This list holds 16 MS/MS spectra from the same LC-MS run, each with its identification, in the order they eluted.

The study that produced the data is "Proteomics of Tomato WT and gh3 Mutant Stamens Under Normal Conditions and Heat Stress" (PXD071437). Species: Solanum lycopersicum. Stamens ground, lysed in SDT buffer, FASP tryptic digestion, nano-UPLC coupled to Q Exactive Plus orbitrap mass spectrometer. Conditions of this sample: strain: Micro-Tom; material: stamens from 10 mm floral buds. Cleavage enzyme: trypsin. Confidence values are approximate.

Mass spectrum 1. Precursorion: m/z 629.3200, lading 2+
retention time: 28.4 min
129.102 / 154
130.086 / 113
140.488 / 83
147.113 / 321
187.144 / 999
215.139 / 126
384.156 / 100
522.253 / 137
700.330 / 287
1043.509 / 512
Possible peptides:
1) TITEIHSEAEK	0.90
Chemical formula: C53H88N14O21
Intensity explained: 94%
Backbone bonds with an ion: 3 of 10
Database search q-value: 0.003
Order taken from the database: T1-I2, T3-I5, H6-E10
Matched peaks: 129.102 = y1-H2O; 130.086 = y1-NH3; 147.113 = y1; 187.144 = a2; 215.139 = b2; 522.253 = y9 2+; 700.330 = y6; 1043.509 = y9

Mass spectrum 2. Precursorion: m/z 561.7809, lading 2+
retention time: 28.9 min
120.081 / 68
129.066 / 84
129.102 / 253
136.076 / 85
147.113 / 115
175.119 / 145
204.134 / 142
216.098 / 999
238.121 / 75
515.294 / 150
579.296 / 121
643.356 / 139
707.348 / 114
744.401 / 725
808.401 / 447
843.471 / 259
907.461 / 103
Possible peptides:
1) TNVTQSM[+15.9949]LGR	0.99
Chemical formula: C44H79N15O17S
Intensity explained: 80%
Backbone bonds with an ion: 5 of 9
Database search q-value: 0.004
Order taken from the database: T1-N2, S6-G9
Matched peaks: 175.119 = y1; 216.098 = b2; 515.294 = y5-CH4SO; 579.296 = y5; 643.356 = y6-CH4SO; 707.348 = y6; 744.401 = y7-CH4SO; 808.401 = y7; 843.471 = y8-CH4SO; 907.461 = y8

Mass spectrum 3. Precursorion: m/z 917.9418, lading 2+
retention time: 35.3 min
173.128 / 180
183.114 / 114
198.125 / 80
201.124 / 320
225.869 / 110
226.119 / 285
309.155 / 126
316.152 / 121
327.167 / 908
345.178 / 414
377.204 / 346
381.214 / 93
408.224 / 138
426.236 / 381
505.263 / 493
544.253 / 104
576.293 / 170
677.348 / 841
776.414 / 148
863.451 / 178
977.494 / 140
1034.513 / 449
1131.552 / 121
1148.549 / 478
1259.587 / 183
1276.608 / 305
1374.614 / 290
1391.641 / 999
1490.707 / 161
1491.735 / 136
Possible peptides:
1) GSVTVDQNGNSVTAGATEK	0.99
Chemical formula: C73H123N23O32
Intensity explained: 90%
Backbone bonds with an ion: 12 of 18
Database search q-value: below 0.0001
Protein: Dentin sialophosphoprotein-like (A0A3Q7FCM8)
Order taken from the database: G1-T4, G15-A16, T17-K19
Matched peaks: 173.128 = int. VT-CO; 183.114 = int. VT-H2O; 201.124 = int. VT; 226.119 = b3-H2O; 316.152 = int. TVD; 327.167 = b4-H2O; 345.178 = b4; 377.204 = y3; 426.236 = b5-H2O; 505.263 = y5; 576.293 = y6; 677.348 = y7; 776.414 = y8; 863.451 = y9; 977.494 = y10; 1034.513 = y11; 1148.549 = y12; 1259.587 = b13; 1276.608 = y13; 1374.614 = y14-NH3; 1391.641 = y14; 1490.707 = y15

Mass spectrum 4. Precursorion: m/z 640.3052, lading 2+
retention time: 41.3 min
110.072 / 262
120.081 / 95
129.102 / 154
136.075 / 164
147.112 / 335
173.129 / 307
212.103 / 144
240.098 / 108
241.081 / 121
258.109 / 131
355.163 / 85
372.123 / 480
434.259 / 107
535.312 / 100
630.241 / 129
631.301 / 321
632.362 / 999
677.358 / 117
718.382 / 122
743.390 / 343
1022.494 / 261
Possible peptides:
1) QEMMQPTSSIK	0.99
Chemical formula: C52H90N14O19S2
Intensity explained: 73%
Backbone bonds with an ion: 5 of 10
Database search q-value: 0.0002
Protein: Cysteine synthase (LOC101253940, A0A3Q7IDI1)
Order taken from the database: Q1-E2, M3-Q5, S8-I10
Matched peaks: 129.102 = y1-H2O; 147.112 = y1; 240.098 = b2-H2O; 241.081 = b2-NH3; 258.109 = b2; 372.123 = b3-NH3; 434.259 = y4; 535.312 = y5; 630.241 = b5-H2O; 631.301 = precursor-H2O 2+; 632.362 = y6; 743.390 = y7-NH3; 1022.494 = y9

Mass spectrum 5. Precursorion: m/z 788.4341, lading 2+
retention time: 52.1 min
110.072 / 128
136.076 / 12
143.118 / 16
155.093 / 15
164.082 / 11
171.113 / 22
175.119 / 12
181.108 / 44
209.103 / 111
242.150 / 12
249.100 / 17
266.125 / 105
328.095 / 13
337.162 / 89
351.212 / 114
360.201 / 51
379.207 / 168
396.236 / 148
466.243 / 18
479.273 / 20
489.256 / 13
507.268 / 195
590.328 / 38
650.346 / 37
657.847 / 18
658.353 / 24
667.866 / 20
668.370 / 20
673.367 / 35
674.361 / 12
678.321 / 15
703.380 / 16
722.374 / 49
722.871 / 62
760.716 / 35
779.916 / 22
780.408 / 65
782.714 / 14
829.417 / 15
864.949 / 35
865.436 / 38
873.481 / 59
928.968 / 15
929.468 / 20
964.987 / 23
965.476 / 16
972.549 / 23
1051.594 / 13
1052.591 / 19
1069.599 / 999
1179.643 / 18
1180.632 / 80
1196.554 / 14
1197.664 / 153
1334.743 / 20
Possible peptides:
1) AVAHQPVSIALEAGGR	0.99
Chemical formula: C68H114N22O21
Intensity explained: 77%
Backbone bonds with an ion: 9 of 15
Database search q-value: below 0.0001
Order taken from the database: A1-V2, S8-I9, A10-E12, A13-G15
Matched peaks: 110.072 = Imm-H; 143.118 = a2; 171.113 = b2; 175.119 = y1; 181.108 = int. AH-CO; 209.103 = int. AH; 242.150 = b3; 266.125 = int. HQ; 337.162 = int. AHQ; 351.212 = a4; 360.201 = y4; 379.207 = b4; 479.273 = a5; 489.256 = b5-H2O; 507.268 = b5; 590.328 = y12-H2O 2+; 667.866 = y13 2+; 668.370 = y13 2+ isotope; 673.367 = y7; 703.380 = b7; 779.916 = precursor-NH3 2+; 873.481 = y9; 972.549 = y10; 1051.594 = y11-H2O; 1052.591 = y11-NH3; 1069.599 = y11; 1179.643 = y12-H2O; 1180.632 = y12-NH3; 1197.664 = y12

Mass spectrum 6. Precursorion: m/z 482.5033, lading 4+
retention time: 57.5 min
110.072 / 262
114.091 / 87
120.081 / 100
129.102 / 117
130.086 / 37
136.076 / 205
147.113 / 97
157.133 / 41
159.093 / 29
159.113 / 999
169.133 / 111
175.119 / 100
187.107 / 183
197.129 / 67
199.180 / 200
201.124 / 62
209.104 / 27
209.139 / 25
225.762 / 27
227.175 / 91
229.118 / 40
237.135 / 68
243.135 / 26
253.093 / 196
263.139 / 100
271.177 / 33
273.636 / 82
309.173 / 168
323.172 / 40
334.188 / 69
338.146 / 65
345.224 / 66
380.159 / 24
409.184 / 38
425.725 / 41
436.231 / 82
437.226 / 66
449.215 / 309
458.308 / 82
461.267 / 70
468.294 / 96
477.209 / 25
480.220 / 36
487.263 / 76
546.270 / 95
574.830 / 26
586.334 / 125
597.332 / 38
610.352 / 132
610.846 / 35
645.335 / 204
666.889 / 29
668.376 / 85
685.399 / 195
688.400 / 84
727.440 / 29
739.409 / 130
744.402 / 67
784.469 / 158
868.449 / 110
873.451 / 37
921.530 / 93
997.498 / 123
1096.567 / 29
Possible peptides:
1) SVPVHDPVVEEAAEHAIK	0.99
Chemical formula: C85H135N23O28
Intensity explained: 47%
Backbone bonds with an ion: 9 of 17
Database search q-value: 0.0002
Order taken from the database: S1-V2, P3-V8, H15-I17
Matched peaks: 110.072 = Imm-H; 129.102 = y1-H2O; 130.086 = y1-NH3; 147.113 = y1; 159.113 = a2; 187.107 = b2; 334.188 = int. PVH; 338.146 = int. AEH; 409.184 = int. AAEH; 425.725 = y8-H2O 2+; 449.215 = int. PVHD; 468.294 = y4; 546.270 = int. PVHDP; 597.332 = y5; 645.335 = int. PVHDPV; 668.376 = y6; 739.409 = y7; 868.449 = y8; 997.498 = y9; 1096.567 = y10
Likely co-fragmented peptide: ILAAGVHVVVGTPGR [z=3] - 175.119 = y1; 227.175 = b2; 487.263 = y5; 586.334 = y6; 685.399 = y7; 784.469 = y8; 921.530 = y9

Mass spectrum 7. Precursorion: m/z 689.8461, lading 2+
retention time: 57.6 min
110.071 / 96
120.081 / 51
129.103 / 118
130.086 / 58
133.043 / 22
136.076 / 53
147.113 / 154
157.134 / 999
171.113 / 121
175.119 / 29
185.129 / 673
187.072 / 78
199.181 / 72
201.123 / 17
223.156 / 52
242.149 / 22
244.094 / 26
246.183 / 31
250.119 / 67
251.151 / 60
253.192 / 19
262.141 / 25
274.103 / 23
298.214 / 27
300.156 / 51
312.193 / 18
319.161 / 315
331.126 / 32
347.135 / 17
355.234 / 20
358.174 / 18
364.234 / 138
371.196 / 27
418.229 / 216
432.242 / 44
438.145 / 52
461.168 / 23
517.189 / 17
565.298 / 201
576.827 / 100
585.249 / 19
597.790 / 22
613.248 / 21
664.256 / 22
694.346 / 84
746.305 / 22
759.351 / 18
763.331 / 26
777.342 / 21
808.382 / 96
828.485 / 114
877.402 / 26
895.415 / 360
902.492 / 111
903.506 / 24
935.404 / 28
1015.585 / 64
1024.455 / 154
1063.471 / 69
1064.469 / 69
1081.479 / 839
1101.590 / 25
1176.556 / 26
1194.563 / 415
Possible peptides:
1) AILGESNEFVGDK	0.99
Chemical formula: C60H95N15O22
Intensity explained: 78%
Backbone bonds with an ion: 11 of 12
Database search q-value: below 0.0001
Protein: Triosephosphate isomerase, cytosolic (LOC101260332, A0A3Q7FZI5)
Order taken from the database: A1-I2
Matched peaks: 120.081 = Imm-F; 129.103 = y1-H2O; 130.086 = y1-NH3; 147.113 = y1; 157.134 = a2; 171.113 = int. LG; 185.129 = b2; 187.072 = int. GE; 244.094 = int. NE; 262.141 = y2; 274.103 = int. GES; 298.214 = b3; 300.156 = int. LGE; 319.161 = y3; 331.126 = int. ESN; 355.234 = b4; 418.229 = y4; 565.298 = y5; 597.790 = y11 2+; 694.346 = y6; 808.382 = y7; 877.402 = y8-H2O; 895.415 = y8; 1024.455 = y9; 1063.471 = y10-H2O; 1064.469 = y10-H2O isotope; 1081.479 = y10; 1176.556 = y11-H2O; 1194.563 = y11
Likely co-fragmented peptide: LIHISQAAIGEVK [z=2] - 246.183 = y2; 364.234 = b3; 432.242 = y4; 902.492 = y9; 1015.585 = y10

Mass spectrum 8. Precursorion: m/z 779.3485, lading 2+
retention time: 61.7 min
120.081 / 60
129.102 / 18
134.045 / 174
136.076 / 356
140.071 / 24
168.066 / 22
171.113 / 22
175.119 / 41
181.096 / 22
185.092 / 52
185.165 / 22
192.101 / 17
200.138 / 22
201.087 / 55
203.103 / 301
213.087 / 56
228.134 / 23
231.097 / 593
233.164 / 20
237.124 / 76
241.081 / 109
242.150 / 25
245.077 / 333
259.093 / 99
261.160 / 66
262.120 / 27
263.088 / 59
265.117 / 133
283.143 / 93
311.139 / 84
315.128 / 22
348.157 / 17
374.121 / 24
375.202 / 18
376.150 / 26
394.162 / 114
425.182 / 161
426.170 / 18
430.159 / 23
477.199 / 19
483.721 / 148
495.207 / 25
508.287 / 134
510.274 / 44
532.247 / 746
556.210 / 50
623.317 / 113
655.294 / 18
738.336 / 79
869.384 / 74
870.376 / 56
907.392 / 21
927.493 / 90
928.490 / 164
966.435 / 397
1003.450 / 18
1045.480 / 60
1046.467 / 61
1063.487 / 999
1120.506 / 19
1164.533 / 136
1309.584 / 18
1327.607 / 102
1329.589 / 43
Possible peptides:
1) TEYTPPMDDIYGR	0.99
Chemical formula: C68H100N16O24S
Intensity explained: 69%
Backbone bonds with an ion: 9 of 12
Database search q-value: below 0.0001
Order taken from the database: T1-E2, I10-G12
Matched peaks: 136.076 = Imm-Y; 175.119 = y1; 203.103 = a2; 213.087 = b2-H2O; 231.097 = b2; 237.124 = int. YT-CO; 265.117 = int. YT; 376.150 = b3-H2O; 394.162 = b3; 477.199 = b4-H2O; 483.721 = y8 2+; 495.207 = b4; 508.287 = y4; 532.247 = y9 2+; 556.210 = int. PPMDD; 623.317 = y5; 655.294 = y11-H2O 2+; 738.336 = y6; 869.384 = y7; 966.435 = y8; 1045.480 = y9-H2O; 1046.467 = y9-NH3; 1063.487 = y9; 1164.533 = y10; 1309.584 = y11-H2O; 1327.607 = y11

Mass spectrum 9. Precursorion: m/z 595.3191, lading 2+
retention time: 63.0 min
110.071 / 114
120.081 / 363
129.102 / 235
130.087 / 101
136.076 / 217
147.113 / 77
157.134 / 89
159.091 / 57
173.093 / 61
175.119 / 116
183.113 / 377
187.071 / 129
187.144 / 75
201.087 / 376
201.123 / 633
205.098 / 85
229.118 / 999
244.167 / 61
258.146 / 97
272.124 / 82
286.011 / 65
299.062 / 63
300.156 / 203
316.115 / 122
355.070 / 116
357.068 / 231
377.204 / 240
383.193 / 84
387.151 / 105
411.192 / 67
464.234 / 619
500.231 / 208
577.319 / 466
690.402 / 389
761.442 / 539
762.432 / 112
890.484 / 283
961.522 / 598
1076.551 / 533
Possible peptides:
1) IDAEALLSTEK	0.99
Chemical formula: C51H88N12O20
Intensity explained: 76%
Backbone bonds with an ion: 9 of 10
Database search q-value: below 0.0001
Order taken from the database: T9-E10
Matched peaks: 129.102 = y1-H2O; 130.087 = y1-NH3; 147.113 = y1; 173.093 = int. AE-CO; 187.071 = int. DA; 201.087 = int. AE; 201.123 = a2; 229.118 = b2; 258.146 = y2-H2O; 272.124 = int. AEA; 300.156 = b3; 316.115 = int. DAE; 377.204 = y3; 387.151 = int. DAEA; 411.192 = b4-H2O; 464.234 = y4; 500.231 = b5; 577.319 = y5; 690.402 = y6; 761.442 = y7; 890.484 = y8; 961.522 = y9; 1076.551 = y10

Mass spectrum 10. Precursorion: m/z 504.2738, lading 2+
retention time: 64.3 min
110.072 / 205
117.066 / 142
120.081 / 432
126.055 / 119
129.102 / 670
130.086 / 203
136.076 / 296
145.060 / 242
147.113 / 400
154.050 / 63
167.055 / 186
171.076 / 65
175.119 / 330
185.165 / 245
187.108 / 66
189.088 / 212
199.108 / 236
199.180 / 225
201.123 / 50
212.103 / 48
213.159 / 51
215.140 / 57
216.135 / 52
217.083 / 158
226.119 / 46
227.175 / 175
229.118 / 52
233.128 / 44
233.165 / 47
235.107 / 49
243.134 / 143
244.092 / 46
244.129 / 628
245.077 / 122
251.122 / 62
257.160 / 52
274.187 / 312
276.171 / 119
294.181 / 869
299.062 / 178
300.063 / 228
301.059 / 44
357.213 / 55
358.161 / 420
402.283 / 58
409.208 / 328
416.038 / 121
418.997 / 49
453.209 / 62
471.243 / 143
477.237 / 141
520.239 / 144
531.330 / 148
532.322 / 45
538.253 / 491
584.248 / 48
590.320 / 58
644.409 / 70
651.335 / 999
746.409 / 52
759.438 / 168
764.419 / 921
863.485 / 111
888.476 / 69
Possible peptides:
1) SGVILEDFK	0.99
Chemical formula: C46H74N10O15
Intensity explained: 68%
Backbone bonds with an ion: 7 of 8
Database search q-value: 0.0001
Protein: glucan endo-1,3-beta-D-glucosidase (LOC101257148, A0A3Q7FJX9)
Order taken from the database: S1-G2
Matched peaks: 117.066 = a2; 120.081 = Imm-F; 129.102 = y1-H2O; 130.086 = y1-NH3; 145.060 = b2; 147.113 = y1; 185.165 = int. VI-CO; 199.180 = int. IL-CO; 213.159 = int. VI; 215.140 = int. LE-CO; 216.135 = a3; 217.083 = int. ED-CO; 226.119 = b3-H2O; 227.175 = int. IL; 243.134 = int. LE; 244.129 = b3; 245.077 = int. ED; 276.171 = y2-H2O; 294.181 = y2; 357.213 = b4; 358.161 = int. LED; 409.208 = y3; 471.243 = int. ILED; 520.239 = y4-H2O; 538.253 = y4; 651.335 = y5; 746.409 = y6-H2O; 764.419 = y6; 863.485 = y7

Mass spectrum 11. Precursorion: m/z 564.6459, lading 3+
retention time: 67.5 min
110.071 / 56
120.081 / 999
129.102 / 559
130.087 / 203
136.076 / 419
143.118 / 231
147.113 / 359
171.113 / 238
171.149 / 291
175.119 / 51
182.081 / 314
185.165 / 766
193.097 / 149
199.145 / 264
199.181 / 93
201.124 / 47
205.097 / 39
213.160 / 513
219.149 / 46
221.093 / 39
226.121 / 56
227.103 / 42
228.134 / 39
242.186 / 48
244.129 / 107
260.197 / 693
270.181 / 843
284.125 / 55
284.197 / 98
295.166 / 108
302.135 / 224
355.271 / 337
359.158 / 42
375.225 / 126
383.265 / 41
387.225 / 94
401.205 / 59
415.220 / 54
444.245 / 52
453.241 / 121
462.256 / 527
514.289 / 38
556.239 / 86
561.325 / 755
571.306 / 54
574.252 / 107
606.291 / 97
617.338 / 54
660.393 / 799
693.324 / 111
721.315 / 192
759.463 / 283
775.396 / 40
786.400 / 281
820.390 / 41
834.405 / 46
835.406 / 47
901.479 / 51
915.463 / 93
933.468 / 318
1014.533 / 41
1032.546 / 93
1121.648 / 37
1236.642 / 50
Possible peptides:
1) VLDKDGTGFVVVSDLK	0.99
Chemical formula: C76H126N18O25
Intensity explained: 66%
Backbone bonds with an ion: 11 of 15
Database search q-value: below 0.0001
Protein: EF-hand domain-containing protein (LOC101244743, A0A3Q7J100)
Order taken from the database: V1-L2, D3-K4, G6-G8
Matched peaks: 120.081 = Imm-F; 129.102 = y1-H2O; 130.087 = y1-NH3; 147.113 = y1; 171.149 = int. VV-CO; 185.165 = a2; 199.145 = int. VV; 205.097 = int. GF; 213.160 = b2; 242.186 = y2-H2O; 244.129 = int. DK; 260.197 = y2; 284.125 = int. VSD-H2O; 302.135 = int. VSD; 359.158 = int. DKD; 375.225 = y3; 401.205 = int. VVSD; 415.220 = int. VSDL; 444.245 = y4-H2O; 462.256 = y4; 561.325 = y5; 571.306 = b5; 660.393 = y6; 759.463 = y7; 786.400 = b8; 915.463 = b9-H2O; 933.468 = b9; 1014.533 = b10-H2O; 1032.546 = b10; 1236.642 = y12

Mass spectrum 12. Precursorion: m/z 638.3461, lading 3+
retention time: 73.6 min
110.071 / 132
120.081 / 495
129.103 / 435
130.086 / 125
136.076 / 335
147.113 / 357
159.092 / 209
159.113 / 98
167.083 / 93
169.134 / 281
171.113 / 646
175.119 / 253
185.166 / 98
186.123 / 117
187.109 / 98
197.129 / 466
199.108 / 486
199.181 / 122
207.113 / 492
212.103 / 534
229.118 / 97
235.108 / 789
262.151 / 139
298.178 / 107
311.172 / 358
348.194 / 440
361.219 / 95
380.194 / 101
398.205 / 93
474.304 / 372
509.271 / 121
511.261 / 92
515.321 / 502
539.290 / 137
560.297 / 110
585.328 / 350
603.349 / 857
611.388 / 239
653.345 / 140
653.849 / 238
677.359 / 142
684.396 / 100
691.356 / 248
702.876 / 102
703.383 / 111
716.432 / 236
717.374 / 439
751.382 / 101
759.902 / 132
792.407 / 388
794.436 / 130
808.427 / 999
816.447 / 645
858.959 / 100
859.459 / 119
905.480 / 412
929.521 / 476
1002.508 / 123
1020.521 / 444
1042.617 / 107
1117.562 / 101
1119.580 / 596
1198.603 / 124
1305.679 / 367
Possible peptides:
1) VPTPNVSVVDLTC[+57.0215]RLDK	0.99
Chemical formula: C82H141N23O27S
Intensity explained: 40%
Backbone bonds with an ion: 11 of 16
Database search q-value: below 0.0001
Protein: Glyceraldehyde-3-phosphate dehydrogenase, cytosolic (A0A3Q7IB19)
Order taken from the database: V1-P2, S7-V8, C13-D16
Matched peaks: 129.103 = y1-H2O; 130.086 = y1-NH3; 147.113 = y1; 169.134 = a2; 197.129 = b2; 298.178 = b3; 311.172 = int. PNV; 398.205 = int. PNVS; 509.271 = b5; 539.290 = y14 3+; 560.297 = y9 2+; 653.345 = y11 2+; 677.359 = b7-H2O; 691.356 = y5; 702.876 = y12 2+; 703.383 = y12 2+ isotope; 751.382 = y13-NH3 2+; 759.902 = y13 2+; 792.407 = y6; 794.436 = b8; 808.427 = y14 2+; 858.959 = y15 2+; 859.459 = y15 2+ isotope; 905.480 = y7; 1002.508 = y8-H2O; 1020.521 = y8; 1119.580 = y9; 1305.679 = y11

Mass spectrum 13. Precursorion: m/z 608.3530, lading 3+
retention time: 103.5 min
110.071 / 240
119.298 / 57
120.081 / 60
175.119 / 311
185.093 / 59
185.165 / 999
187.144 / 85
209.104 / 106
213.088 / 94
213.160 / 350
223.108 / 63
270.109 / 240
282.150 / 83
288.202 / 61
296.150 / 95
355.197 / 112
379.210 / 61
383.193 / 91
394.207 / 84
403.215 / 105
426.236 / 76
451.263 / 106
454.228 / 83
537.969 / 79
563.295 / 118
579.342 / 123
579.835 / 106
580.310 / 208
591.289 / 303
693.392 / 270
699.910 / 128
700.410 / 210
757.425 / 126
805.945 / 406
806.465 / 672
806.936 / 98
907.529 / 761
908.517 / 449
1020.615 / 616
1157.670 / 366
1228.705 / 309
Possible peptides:
1) VLPDGLAHLTLLEYLR	0.99
Chemical formula: C85H139N21O23
Intensity explained: 82%
Backbone bonds with an ion: 13 of 15
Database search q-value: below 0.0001
Protein: xanthine dehydrogenase (LOC101252457, A0A3Q7IYX7)
Order taken from the database: V1-L2, G5-L6
Matched peaks: 110.071 = Imm-H; 175.119 = y1; 185.093 = int. PD-CO; 185.165 = a2; 209.104 = int. AH; 213.088 = int. PD; 213.160 = b2; 270.109 = int. PDG; 282.150 = y4-NH3 2+; 288.202 = y2; 379.210 = int. GLAH; 383.193 = int. LPDG; 451.263 = y3; 454.228 = int. PDGLA; 579.342 = y9 2+; 580.310 = y4; 591.289 = int. PDGLAH; 693.392 = y5; 699.910 = y12 2+; 700.410 = y12 2+ isotope; 757.425 = y13 2+; 805.945 = y14 2+; 806.465 = y6; 907.529 = y7; 1020.615 = y8; 1157.670 = y9; 1228.705 = y10

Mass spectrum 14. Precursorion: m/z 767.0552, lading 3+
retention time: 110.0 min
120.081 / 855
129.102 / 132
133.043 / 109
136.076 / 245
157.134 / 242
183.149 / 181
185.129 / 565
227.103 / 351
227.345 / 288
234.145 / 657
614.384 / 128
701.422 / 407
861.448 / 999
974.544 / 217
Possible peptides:
1) ALVSSVDDLYDFIC[+57.0215]SGPLISK	0.90
Chemical formula: C103H163N23O34S
Intensity explained: 85%
Backbone bonds with an ion: 6 of 20
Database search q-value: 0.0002
Protein: Cyclin N-terminal domain-containing protein (A0A3Q7FWS2)
Order taken from the database: A1-L2, V3-F12, G16-I19, S20-K21
Matched peaks: 120.081 = Imm-F; 129.102 = y1-H2O; 133.043 = Imm-C(cam); 136.076 = Imm-Y; 157.134 = a2; 185.129 = b2; 234.145 = y2; 614.384 = y6; 701.422 = y7; 861.448 = y8; 974.544 = y9

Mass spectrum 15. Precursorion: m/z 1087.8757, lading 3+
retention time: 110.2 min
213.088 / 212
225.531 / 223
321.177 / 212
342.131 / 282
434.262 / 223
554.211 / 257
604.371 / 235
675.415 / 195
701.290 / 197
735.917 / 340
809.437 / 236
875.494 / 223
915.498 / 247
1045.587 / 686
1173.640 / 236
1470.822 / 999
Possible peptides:
1) VTDLAFDDITPEDPDFPSIQGLAEAGLLSSK	0.90
Chemical formula: C145H225N33O52
Intensity explained: 92%
Backbone bonds with an ion: 10 of 30
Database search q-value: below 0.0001
Protein: SLH domain-containing protein (LOC101254456, A0A3Q7FH76)
Order taken from the database: V1-D13, P14-D15, P17-I19, G21-L22, A23-E24, G26-L27, S29-K31
Matched peaks: 213.088 = int. DP; 321.177 = y3; 342.131 = int. PED; 434.262 = y4; 554.211 = int. PEDPD; 604.371 = y6; 675.415 = y7; 735.917 = y15 2+; 809.437 = y16 2+; 875.494 = y9; 915.498 = y18 2+; 1045.587 = y11; 1173.640 = y12; 1470.822 = y15

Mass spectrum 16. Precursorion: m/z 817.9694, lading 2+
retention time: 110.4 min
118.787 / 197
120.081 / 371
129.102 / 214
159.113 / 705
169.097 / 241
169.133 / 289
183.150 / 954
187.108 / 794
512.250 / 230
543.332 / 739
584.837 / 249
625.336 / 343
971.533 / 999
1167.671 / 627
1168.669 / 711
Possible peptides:
1) SVAPIPVWELPIWK	0.90
Chemical formula: C82H123N17O18
Intensity explained: 73%
Backbone bonds with an ion: 4 of 13
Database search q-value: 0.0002
Protein: Cytochrome P450-type monooxygenase 97A29 (CYP97A29, D2CV80)
Order taken from the database: S1-V2, A3-I5, P6-V7, W8-L10, P11-K14
Matched peaks: 129.102 = y1-H2O; 159.113 = a2; 169.097 = b2-H2O; 187.108 = b2; 512.250 = int. PVWE; 543.332 = y4; 625.336 = int. PVWEL; 971.533 = y7; 1167.671 = y9; 1168.669 = y9 isotope